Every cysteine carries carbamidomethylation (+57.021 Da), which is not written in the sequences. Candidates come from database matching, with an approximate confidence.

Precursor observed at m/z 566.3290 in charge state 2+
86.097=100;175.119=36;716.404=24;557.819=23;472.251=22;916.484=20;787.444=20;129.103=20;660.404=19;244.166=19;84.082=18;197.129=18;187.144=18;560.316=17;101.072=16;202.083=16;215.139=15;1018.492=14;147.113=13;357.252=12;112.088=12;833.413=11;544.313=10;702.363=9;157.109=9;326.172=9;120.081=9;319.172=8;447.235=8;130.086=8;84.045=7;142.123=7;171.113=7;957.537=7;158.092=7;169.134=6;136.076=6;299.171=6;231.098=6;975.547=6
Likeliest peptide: RVTDTLSLAR
Chance of being right: 0.90
Calculated mass: 1130.6408 Da
Share of listed intensity explained: 39%
Bonds covered: 3 of 9
Protein match: YlxR domain-containing protein (Pden_2593, A1B586)
Protein's organism: Paracoccus denitrificans
Residues whose order the peaks leave open: V2-D4, T5-A9
Peak identities:
Imm-L/I: 86.10
y1: 175.12
precursor-NH3++: 557.82
b4: 472.25
y6: 660.40
Imm-R-NH3: 112.09
y1-H2O: 157.11
b9: 957.54
y1-NH3: 158.09
y9: 975.55
Probable second peptide in the scan: LTEAGVLQGSR (2+), giving b2 215.14, y3 319.17, y4 447.24, y5 560.32, y7 716.40, y8 787.44, y9 916.48

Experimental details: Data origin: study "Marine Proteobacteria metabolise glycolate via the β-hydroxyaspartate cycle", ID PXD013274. Origin (species): Paracoccus denitrificans PD1222. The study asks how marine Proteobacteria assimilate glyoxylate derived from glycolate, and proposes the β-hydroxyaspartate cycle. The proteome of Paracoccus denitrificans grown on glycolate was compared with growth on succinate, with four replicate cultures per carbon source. Conditions of this sample: strain: PD1222; material: cells; time: mid-exponential phase; extract: SDS lysate, tryptic peptides (SP3). Cleaved with trypsin. Recorded on Q Exactive.